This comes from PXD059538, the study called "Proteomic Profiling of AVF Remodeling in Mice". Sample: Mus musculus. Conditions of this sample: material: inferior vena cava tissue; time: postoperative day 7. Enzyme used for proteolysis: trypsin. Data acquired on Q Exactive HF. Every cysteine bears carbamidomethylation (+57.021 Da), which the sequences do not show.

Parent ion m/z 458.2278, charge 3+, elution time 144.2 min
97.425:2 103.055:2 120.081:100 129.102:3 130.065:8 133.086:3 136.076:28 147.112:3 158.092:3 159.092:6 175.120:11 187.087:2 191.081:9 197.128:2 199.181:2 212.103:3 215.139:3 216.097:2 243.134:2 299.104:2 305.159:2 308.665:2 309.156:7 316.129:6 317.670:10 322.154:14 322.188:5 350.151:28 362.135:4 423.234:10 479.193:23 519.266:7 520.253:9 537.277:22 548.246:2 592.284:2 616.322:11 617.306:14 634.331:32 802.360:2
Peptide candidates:
* YWEIFPNTFR	99%
Calculated mass: 1371.6612 Da; Error: +0.3 ppm; Backbone bonds with an ion: 8 of 9; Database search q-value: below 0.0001; Order not fixed by the main ion series: Y1-W2
Marked peaks: {"175.120": "y1", "322.188": "y2", "423.234": "y3", "537.277": "y4", "634.331": "y5", "317.670": "y5++", "350.151": "b2", "479.193": "b3", "592.284": "b4", "158.092": "y1-NH3", "305.159": "y2-NH3", "519.266": "y4-H2O", "520.253": "y4-NH3", "616.322": "y5-H2O", "617.306": "y5-NH3", "308.665": "y5-H2O++", "309.156": "y5-NH3++", "322.154": "a2", "212.103": "int(PN)", "215.139": "int(EI-CO)", "216.097": "int(NT)", "243.134": "int(EI)", "316.129": "int(WE)", "120.081": "immonium F", "136.076": "immonium Y", "159.092": "immonium W"}